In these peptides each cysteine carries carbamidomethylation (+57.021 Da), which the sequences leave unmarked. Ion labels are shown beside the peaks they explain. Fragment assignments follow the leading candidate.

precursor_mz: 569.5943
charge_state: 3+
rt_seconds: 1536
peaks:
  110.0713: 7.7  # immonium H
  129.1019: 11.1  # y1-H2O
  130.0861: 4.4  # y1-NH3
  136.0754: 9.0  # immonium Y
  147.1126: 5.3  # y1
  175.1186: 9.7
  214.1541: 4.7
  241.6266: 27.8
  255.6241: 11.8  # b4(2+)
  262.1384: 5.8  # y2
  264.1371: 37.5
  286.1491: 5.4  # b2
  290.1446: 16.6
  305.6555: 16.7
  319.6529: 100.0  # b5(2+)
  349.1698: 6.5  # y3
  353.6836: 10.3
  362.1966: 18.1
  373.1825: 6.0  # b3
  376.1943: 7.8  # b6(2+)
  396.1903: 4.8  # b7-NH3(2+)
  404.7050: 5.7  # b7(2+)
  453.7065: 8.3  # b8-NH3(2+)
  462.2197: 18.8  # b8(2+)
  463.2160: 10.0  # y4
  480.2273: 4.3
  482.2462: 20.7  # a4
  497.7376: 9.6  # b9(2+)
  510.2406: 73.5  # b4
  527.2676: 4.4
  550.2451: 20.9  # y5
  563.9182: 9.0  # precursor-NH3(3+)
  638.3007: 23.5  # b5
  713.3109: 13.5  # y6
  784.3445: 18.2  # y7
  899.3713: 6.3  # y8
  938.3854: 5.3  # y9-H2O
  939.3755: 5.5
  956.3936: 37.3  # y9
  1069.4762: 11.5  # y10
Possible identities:
- RESHQIGDAYSNSDK, probability 99%
Elemental formula: C69H107N23O28
Error: -2.6 ppm
Matched intensity: 75%
Cleavages seen: 13 of 14
Protein match: Fin bud initiation factor homolog (FIBIN, Q8TAL6)
Location: 121-135

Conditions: The origin of the sample is Homo sapiens. Cleavage enzyme: trypsin. MS2 fragmentation method: HCD.